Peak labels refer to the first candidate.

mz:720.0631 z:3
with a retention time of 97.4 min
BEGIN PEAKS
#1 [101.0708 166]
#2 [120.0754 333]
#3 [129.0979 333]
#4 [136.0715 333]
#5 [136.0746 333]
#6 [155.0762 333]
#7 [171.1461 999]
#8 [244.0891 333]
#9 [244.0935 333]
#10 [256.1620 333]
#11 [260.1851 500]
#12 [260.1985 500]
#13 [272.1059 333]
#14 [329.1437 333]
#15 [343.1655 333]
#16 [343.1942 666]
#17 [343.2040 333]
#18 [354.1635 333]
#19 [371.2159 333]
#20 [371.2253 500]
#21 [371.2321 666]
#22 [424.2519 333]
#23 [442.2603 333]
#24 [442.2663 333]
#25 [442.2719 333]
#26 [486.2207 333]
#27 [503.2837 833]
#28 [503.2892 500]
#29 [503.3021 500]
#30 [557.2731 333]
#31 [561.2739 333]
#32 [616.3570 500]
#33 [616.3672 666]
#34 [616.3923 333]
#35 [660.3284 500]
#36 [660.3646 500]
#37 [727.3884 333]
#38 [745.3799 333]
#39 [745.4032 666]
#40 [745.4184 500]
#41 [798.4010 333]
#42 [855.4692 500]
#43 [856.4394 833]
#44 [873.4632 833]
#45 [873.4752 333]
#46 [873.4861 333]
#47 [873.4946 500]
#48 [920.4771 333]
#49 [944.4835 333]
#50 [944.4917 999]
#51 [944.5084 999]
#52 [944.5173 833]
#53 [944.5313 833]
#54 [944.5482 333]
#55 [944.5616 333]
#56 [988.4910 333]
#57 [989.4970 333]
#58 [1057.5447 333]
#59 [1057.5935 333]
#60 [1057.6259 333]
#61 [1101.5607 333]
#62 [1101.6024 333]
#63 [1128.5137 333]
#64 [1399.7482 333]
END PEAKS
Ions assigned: 101.0708: Q immonium, 171.1461: a2, 260.1985: y2, 343.1655: internal NDL, 371.2321: b4, 424.2519: b5-H2O, 442.2663: b5, 486.2207: internal QELD, 503.2837: y4, 616.3672: y5, 660.3284: b6, 745.4032: y6, 855.4692: y7-H2O, 856.4394: y7-NH3, 873.4632: b8, 944.5084: y8, 988.4910: b9, 989.4970: b9 M+1, 1057.5935: y9, 1101.5607: b10, 1399.7482: y12
Candidates, best first:
- VVTAAW[Dioxidation]VNDLLAQELDQLK, probability 90%
PTMs: dioxidation on W6 | Monoisotopic mass: 2157.1317 Da | Precursor error: +16.5 ppm | Backbone bonds with an ion: 12 of 18 | Taxon: Chlamydomonas reinhardtii | Measured neutral mass: 2157.167 Da | Residues the ladder does not order: V1-A4, A12-Q13, D16-Q17, L18-K19

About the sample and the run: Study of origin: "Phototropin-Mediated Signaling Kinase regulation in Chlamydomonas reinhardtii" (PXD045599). Material from Chlamydomonas reinhardtii was analysed. Digestion protease: trypsin. For these measurements the instrument was TripleTOF 5600.